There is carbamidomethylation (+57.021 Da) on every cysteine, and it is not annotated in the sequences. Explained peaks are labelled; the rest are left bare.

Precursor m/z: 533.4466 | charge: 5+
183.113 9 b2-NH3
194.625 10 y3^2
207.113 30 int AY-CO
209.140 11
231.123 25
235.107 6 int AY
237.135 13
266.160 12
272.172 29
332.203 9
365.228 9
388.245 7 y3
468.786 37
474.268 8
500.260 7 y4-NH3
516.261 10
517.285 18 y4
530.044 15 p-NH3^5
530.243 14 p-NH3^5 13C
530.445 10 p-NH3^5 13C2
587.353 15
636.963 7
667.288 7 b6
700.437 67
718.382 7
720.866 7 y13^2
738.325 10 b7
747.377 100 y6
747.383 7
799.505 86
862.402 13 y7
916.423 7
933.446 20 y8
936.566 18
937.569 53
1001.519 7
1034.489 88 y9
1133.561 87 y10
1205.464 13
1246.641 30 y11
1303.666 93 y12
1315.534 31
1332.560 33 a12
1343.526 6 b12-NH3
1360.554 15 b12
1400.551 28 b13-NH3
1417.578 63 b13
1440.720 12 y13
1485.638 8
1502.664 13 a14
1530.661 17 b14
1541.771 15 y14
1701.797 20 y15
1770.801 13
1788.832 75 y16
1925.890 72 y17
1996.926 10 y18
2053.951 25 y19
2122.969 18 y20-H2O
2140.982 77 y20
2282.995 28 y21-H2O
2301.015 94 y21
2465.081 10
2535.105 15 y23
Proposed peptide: KAYCSGAHSCTHGLVTADTEEGRR
Estimated probability: 99%
Competing matches: -
Molecular formula: C107H171N37O39S2
Precursor mass error: -0.4 ppm
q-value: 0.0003
Stretches of unproven order: A2-Y3, T19-E20, G22-R24

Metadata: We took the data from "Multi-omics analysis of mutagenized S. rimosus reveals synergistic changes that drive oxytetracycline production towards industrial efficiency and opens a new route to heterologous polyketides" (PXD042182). Sample: Streptomyces rimosus subsp. rimosus. Sample conditions: material: cells. Proteolysis: trypsin. Spectra from Q Exactive HF. Fragments with a clear isotope pattern were recalculated as singly charged ions.